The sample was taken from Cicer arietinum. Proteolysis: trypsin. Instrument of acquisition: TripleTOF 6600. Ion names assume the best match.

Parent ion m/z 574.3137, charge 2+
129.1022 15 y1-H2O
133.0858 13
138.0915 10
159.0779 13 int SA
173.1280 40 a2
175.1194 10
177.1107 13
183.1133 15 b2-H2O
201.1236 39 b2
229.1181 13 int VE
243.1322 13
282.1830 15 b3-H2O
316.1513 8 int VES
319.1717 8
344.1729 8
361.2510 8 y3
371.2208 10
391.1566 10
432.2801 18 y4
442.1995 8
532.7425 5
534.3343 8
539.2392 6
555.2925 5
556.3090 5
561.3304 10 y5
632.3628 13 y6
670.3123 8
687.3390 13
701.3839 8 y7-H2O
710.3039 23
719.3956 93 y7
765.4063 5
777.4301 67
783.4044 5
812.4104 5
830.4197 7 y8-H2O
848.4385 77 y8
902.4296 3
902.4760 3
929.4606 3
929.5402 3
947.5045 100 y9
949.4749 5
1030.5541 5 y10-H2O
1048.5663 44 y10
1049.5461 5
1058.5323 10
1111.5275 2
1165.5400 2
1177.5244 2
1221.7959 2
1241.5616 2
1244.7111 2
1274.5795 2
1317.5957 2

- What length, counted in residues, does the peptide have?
  Its length is 11 residues.

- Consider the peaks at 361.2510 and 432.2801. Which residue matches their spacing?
  A residue mass of 71.0371, that of alanine (A), matches the observed gap of 71.0291.

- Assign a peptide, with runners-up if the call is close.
  * VTVESAEATLK | almost certain